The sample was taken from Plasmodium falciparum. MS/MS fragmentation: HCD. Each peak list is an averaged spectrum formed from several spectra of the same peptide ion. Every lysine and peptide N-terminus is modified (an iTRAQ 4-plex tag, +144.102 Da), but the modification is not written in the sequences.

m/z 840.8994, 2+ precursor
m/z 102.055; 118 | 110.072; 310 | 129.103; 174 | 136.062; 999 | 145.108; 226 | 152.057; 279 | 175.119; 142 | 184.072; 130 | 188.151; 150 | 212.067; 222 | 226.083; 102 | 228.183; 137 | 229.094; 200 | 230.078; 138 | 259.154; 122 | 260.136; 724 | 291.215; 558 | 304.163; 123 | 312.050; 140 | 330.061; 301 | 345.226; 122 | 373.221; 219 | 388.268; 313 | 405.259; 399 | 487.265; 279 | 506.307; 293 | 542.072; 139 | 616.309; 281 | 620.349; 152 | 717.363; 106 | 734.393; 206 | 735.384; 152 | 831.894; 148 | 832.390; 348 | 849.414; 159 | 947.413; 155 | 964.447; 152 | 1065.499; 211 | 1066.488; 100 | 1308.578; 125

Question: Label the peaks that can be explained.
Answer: 102.055 immonium E, 145.108 cleaved tag, 229.094 int. NN, 230.078 int. DN, 260.136 b1, 291.215 y1, 345.226 a2, 373.221 b2, 405.259 y2, 487.265 b3, 506.307 y3, 616.309 b4, 620.349 y4, 717.363 b5, 734.393 y5, 735.384 y5 isotope, 831.894 p-H2O++, 832.390 b6, 849.414 y6, 947.413 b7, 964.447 y7, 1065.499 y8, 1066.488 y8 isotope, 1308.578 y10

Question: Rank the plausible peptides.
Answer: DINETDDNNTNK
Confidence in the match: 99%

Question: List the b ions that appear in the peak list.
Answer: b1, b2, b3, b4, b5, b6 and b7.

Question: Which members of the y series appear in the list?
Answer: y1, y2, y3, y4, y5, y6, y7, y8 and y10.

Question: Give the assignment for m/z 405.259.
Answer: m/z 405.259 is identified as y2, representing the last 2 residues (NK), charge 1+.